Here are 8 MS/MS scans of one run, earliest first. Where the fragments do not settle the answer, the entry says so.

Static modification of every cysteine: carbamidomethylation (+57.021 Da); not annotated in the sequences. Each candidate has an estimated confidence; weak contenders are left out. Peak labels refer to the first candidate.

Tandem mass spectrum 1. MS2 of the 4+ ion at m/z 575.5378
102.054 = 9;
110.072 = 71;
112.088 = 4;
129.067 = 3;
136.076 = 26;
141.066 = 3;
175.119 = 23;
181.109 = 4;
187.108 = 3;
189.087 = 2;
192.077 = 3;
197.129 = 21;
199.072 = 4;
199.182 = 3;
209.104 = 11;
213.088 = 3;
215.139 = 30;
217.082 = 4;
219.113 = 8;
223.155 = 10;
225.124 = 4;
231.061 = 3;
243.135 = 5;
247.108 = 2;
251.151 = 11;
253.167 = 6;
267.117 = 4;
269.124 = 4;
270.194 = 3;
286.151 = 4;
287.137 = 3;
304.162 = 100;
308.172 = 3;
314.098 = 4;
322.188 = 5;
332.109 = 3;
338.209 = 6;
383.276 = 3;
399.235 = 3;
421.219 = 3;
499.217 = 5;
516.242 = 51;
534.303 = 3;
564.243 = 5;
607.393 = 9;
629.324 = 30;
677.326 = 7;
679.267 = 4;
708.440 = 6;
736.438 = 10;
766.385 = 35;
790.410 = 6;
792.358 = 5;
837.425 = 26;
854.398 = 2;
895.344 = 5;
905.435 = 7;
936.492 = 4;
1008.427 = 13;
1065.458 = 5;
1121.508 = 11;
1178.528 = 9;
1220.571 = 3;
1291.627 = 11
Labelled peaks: y1 +R 175.119 | y2 +E 304.162 | y4 +PD 516.242 | y5 +L 629.324 | y6 +H 766.385 | y7 +A 837.425 | y8 +V 936.492 | b2 +EL 243.135 | y2-H2O 286.151 | y2-NH3 287.137 | y4-NH3 499.217 | b2-H2O 225.124 | b3-H2O 338.209 | b5-H2O 607.393 | b6-H2O 736.438 | a1 102.054 | a2 215.139 | AH-CO internal 181.109 | DT-CO internal 189.087 | DT-H2O internal 199.072 | AH internal 209.104 | PD internal 213.088 | DT internal 217.082 | HL-CO internal 223.155 | DD internal 231.061 | HL internal 251.151 | LR internal 270.194 | VAH internal 308.172 | DDT-H2O internal 314.098 | AHL internal 322.188 | DDT internal 332.109 | LLR internal 383.276 | LRE internal 399.235 | REYD internal 564.243 | immonium H 110.072 | immonium R-NH3 112.088 | immonium Y 136.076
Suggested sequence: ELLLREYDDTDVAHLPDER
Estimated confidence: good
Other possibilities: nothing close
PTMs: none
Bonds covered: 8 of 18
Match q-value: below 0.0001

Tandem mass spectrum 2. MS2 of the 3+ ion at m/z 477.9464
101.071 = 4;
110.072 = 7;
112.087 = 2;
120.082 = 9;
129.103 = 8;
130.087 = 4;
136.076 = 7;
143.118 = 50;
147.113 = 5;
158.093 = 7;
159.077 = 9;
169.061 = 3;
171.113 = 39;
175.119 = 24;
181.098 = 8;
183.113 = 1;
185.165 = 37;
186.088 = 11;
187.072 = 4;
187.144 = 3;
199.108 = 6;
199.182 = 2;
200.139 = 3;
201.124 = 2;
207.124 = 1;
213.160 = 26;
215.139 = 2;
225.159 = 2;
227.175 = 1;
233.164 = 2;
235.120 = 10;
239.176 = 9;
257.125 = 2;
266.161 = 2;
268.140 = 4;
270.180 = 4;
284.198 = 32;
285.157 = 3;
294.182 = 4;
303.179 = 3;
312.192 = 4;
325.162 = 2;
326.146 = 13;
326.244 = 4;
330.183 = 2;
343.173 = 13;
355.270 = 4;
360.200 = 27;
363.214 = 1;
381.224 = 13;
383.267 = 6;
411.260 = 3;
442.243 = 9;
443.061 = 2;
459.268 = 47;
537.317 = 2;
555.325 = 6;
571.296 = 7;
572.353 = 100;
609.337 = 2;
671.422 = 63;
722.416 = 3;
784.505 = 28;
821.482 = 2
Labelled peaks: y1 +K 147.113 | y3 +PH 381.224 | y5 +VE 609.337 | y6 +I 722.416 | y7 +V 821.482 | b2 +DA 187.072 | y1-H2O 129.103 | y1-NH3 130.087 | y2-H2O 266.161 | y3-H2O 363.214 | b2-H2O 169.061 | a2 159.077 | immonium H 110.072
Suggested sequence: DAIPTIVIVEPHK
Estimated confidence: good
Other possibilities: nothing close
PTMs: none
Bonds covered: 6 of 12
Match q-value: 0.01

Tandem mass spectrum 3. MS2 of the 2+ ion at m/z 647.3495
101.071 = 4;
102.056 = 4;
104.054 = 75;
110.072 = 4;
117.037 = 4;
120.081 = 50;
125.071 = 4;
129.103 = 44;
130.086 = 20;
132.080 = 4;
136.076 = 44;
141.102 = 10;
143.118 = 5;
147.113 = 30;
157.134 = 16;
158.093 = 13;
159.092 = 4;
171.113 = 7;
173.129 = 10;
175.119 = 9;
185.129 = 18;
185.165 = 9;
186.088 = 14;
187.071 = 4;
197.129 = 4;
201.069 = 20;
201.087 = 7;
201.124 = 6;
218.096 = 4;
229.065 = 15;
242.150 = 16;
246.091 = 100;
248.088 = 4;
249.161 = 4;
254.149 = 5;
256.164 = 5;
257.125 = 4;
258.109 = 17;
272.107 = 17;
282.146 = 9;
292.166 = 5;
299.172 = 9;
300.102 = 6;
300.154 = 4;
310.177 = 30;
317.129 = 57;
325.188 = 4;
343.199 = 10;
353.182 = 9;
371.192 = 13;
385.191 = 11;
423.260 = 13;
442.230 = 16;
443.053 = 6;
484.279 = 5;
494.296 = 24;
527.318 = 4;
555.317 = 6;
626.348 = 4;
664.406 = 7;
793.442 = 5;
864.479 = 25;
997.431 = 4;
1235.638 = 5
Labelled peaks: y1 +K 147.113 | y2 +Y 310.177 | y3 +L 423.260 | y4 +A 494.296 | y6 +GI 664.406 | y7 +E 793.442 | y8 +A 864.479 | b2 +MN 246.091 | b3 +A 317.129 | y1-H2O 129.103 | y1-NH3 130.086 | y2-H2O 292.166 | b2-NH3 229.065 | b3-NH3 300.102 | a2 218.096 | GI-CO internal 143.118 | AL-CO internal 157.134 | NA-CO internal 158.093 | GI internal 171.113 | AL internal 185.129 | NA internal 186.088 | EG internal 187.071 | AE internal 201.087 | GIA internal 242.150 | ALA internal 256.164 | AEG internal 258.109 | EGI-H2O internal 282.146 | NAL internal 299.172 | EGI internal 300.154 | LAEG internal 371.192 | immonium E 102.056 | immonium M 104.054 | immonium Y 136.076
Suggested sequence: MNALAEGIALYK
Estimated confidence: firm
Other possibilities: nothing close
PTMs: none
Bonds covered: 9 of 11
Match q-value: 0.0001

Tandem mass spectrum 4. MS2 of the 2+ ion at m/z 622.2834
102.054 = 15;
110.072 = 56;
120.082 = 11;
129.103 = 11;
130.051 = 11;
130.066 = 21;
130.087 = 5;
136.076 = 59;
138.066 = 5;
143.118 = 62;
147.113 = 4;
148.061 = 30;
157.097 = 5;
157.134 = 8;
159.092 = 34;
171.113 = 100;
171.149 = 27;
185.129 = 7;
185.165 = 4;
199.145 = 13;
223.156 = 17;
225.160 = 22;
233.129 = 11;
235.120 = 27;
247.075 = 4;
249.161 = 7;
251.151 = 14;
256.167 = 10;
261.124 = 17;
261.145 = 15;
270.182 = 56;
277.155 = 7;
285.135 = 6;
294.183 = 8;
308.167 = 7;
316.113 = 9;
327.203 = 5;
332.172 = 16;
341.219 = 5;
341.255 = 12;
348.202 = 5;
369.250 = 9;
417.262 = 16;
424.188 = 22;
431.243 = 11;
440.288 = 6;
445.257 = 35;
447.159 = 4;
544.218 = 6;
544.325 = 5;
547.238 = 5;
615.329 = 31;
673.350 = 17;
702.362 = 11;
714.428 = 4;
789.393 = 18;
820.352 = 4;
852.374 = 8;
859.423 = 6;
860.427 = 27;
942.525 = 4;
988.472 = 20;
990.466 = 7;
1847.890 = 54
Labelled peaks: y1 +E 148.061 | y2 +I 261.145 | b2 +IA 185.129 | b7 820.352 | y1-H2O 130.051 | a2 157.134 | immonium E 102.054 | immonium Y 136.076
Suggested sequence: IAEDMPYYIE
Estimated confidence: good
Other possibilities: nothing close
PTMs: none
Bonds covered: 4 of 9
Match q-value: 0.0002
Likely also present: VAVVGLVPPHIPMWEASSPSHFK (4+), giving y1 147.113 | b2 171.113 | b3 270.182 | y2 294.183 | b4 369.250 | y3 431.243 | y5 615.329 | y6 702.362 | y7 789.393 | y8 860.427 | y16 1847.890

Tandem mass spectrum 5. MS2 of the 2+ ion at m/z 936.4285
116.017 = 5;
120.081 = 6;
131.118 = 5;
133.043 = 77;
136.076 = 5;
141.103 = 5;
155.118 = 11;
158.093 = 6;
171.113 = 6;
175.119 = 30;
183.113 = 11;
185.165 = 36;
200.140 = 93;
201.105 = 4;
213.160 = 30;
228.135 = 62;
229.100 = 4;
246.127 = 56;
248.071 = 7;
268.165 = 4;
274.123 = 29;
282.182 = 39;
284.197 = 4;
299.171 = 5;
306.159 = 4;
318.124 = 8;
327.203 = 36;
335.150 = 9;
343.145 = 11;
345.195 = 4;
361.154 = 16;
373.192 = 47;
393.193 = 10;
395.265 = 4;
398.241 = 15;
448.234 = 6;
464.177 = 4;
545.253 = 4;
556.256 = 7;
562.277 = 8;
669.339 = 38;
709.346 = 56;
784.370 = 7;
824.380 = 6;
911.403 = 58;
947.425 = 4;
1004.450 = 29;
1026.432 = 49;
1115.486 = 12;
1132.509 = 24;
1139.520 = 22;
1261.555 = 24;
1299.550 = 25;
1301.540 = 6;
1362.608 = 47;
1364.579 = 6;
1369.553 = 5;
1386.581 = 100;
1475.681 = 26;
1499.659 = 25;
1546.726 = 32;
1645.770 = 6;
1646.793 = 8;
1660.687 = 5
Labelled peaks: y1 +R 175.119 | y2 +C 335.150 | y3 +L 448.234 | y4 +N 562.277 | y5 +F 709.346 | y6 +D 824.380 | y7 +S 911.403 | y8 +D 1026.432 | y9 +I 1139.520 | y10 +C 1299.550 | y11 +S 1386.581 | y12 +I 1499.659 | b2 +VL 213.160 | b3 +C 373.192 | y1-NH3 158.093 | y2-NH3 318.124 | y4-NH3 545.253 | y11-NH3 1369.553 | a2 185.165 | a3 345.195 | CIS-H2O internal 343.145 | CIS internal 361.154 | SDFN internal 464.177 | immonium F 120.081 | immonium C(cam) 133.043
Suggested sequence: VLCISCIDSDFNLCR
Estimated confidence: firm
Other possibilities: nothing close
PTMs: only the fixed ones
Bonds covered: 13 of 14
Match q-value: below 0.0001

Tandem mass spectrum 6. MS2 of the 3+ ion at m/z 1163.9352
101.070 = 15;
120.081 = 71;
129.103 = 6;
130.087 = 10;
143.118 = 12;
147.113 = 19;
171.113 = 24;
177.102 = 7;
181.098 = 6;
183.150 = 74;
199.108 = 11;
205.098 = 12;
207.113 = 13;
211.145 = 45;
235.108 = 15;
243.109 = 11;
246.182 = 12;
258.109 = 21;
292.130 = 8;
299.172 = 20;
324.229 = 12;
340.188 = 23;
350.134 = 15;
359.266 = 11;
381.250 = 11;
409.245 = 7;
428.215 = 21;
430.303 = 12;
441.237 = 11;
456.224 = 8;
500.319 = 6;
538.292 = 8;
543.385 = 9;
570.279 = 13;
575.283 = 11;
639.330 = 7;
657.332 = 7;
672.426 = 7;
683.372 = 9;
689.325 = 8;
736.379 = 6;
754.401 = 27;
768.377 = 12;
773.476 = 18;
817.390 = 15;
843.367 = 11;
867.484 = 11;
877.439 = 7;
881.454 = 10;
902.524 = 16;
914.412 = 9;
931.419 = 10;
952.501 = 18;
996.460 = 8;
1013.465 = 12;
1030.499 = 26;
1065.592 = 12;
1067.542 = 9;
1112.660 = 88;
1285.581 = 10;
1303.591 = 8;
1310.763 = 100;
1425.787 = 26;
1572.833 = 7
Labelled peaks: y1 +K 147.113 | y2 +V 246.182 | y3 +L 359.266 | y4 +A 430.303 | y5 +L 543.385 | y6 +E 672.426 | y7 +T 773.476 | y8 +E 902.524 | y10 +PI 1112.660 | y12 +PT 1310.763 | y13 +D 1425.787 | b2 +AV 171.113 | b3 +Q 299.172 | b4 +E 428.215 | b5 +F 575.283 | b6 +N 689.325 | b7 +Q 817.390 | b8 +N 931.419 | b9 +V 1030.499 | b12 +EGS 1303.591 | y1-H2O 129.103 | y1-NH3 130.087 | b8-NH3 914.412 | b9-NH3 1013.465 | b12-H2O 1285.581 | a2 143.118 | GF-CO internal 177.102 | PT-H2O internal 181.098 | PI-CO internal 183.150 | PT internal 199.108 | GF internal 205.098 | FS-CO internal 207.113 | PI internal 211.145 | FS internal 235.108 | NQ internal 243.109 | QE internal 258.109 | GFS internal 292.130 | PIL internal 324.229 | PIE internal 340.188 | SFD internal 350.134 | PILG internal 381.250 | PTPI internal 409.245 | TPIE internal 441.237 | NQNV internal 456.224 | PTPIE internal 538.292 | PIETE internal 570.279 | immonium Q 101.070 | immonium F 120.081
Suggested sequence: AVQEFNQNVEGSPILGFSFDPTPIETELALVK
Estimated confidence: firm
Other possibilities: nothing close
PTMs: none
Bonds covered: 20 of 31
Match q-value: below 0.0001

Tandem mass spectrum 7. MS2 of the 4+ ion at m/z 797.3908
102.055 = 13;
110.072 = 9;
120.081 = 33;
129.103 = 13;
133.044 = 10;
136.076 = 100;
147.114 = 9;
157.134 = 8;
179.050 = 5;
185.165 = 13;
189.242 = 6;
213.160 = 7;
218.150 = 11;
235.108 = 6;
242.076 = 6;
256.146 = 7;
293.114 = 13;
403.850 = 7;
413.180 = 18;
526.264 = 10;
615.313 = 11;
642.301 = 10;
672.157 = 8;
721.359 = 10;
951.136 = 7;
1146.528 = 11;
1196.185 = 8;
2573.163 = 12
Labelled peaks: y1 +K 147.114 | y2 +A 218.150 | y5 +YSF 615.313 | y12 1146.528 | y13++ +H 642.301 | b2 +IV 213.160 | y1-H2O 129.103 | a2 185.165 | AY internal 235.108 | YE internal 293.114 | PWE internal 413.180 | PWEI internal 526.264 | immonium E 102.055 | immonium H 110.072 | immonium F 120.081 | immonium C(cam) 133.044 | immonium Y 136.076
Suggested sequence: IVCPWEIYEALAEMVVHGSASGTAYSFAK
Estimated confidence: tentative
Other possibilities: nothing close

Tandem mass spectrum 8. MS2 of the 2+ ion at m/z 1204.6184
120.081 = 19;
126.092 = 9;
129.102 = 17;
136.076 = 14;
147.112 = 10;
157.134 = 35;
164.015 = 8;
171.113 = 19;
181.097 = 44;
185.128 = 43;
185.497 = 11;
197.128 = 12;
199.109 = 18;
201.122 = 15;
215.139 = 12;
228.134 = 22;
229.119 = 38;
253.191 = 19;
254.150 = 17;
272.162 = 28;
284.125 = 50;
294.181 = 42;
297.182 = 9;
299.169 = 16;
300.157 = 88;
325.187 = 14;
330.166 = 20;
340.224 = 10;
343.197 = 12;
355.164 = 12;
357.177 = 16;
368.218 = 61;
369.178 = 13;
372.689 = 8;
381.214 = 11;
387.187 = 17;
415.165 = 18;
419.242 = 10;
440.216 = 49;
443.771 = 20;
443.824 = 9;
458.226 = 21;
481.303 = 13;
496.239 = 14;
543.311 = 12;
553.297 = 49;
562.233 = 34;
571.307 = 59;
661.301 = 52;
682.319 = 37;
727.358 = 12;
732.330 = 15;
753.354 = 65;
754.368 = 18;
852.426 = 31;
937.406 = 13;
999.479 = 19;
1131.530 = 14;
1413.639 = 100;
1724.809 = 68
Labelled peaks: y1 +K 147.112 | y2 +F 294.181 | y3 +S 381.214 | y4 +D 496.239 | y5 +W 682.319 | y6 +A 753.354 | y7 +V 852.426 | y8 +F 999.479 | y12 1413.639 | y15 +PTL 1724.809 | b2 +AL 185.128 | b3 +D 300.157 | b6 +LTG 571.307 | y1-H2O 129.102 | b6-H2O 553.297 | a2 157.134 | a3 272.162 | a6 543.311 | GL internal 171.113 | PT-H2O internal 181.097 | LT-H2O internal 197.128 | PT internal 199.109 | LD-CO internal 201.122 | LT internal 215.139 | LD internal 229.119 | PAD internal 284.125 | DLT internal 330.166 | DLTG internal 387.187 | PADM internal 415.165 | PADMF internal 562.233 | PADMFV internal 661.301 | immonium F 120.081
Suggested sequence: ALDLTGLPTLPADMFVAWDSFK
Estimated confidence: firm
Other possibilities: nothing close
PTMs: none
Bonds covered: 13 of 21
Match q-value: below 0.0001

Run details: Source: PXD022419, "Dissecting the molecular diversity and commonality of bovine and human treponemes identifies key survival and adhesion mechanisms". Comparative genomics of bovine digital dermatitis treponemes, human treponemes and a bovine gastrointestinal treponeme, supported by shotgun proteomics of the sequenced strains grown in routine culture. Proteomes were used to confirm expression of genes unique to bovine strains, such as the phosphate utilisation cluster and the mannuronic acid sugar pathway. Sample details: material: cell pellet. Enzyme used for proteolysis: trypsin. Mass spectrometer: Q Exactive.